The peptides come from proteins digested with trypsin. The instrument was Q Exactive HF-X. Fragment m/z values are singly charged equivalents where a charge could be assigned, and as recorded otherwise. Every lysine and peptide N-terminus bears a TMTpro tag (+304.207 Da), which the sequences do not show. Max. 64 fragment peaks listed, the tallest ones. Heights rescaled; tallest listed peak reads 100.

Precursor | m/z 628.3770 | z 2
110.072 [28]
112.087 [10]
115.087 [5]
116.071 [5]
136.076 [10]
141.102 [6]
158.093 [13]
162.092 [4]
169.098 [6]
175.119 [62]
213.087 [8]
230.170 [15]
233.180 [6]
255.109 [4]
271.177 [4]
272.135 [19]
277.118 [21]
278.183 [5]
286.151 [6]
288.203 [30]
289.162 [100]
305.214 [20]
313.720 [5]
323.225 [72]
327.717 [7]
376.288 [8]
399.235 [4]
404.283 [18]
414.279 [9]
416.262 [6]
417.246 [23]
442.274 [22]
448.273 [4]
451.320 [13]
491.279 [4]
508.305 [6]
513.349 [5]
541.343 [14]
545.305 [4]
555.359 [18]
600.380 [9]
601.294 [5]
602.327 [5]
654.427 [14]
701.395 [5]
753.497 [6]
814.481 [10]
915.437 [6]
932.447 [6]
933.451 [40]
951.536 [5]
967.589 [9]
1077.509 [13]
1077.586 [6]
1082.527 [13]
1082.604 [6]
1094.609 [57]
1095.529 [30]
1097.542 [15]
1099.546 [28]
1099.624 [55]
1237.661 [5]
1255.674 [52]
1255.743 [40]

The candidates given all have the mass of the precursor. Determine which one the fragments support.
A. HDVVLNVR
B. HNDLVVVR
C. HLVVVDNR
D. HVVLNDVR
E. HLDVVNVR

It is C, HLVVVDNR. Per candidate, the matched b and y ions number 4 for A, 3 for B, 10 for C, 5 for D and 5 for E.

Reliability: 99%
Explained peaks: Imm-H at 110.072; Imm-R-NH3 at 112.087; y1-NH3 at 158.093; y1 at 175.119; y2-NH3 at 272.135; y2 at 289.162; whole tag at 305.214; a1 at 414.279; b1 at 442.274; b2 at 555.359; y5 at 602.327; b3 at 654.427; y6 at 701.395; b4 at 753.497; y7 at 814.481; b6 at 967.589; precursor at 1255.743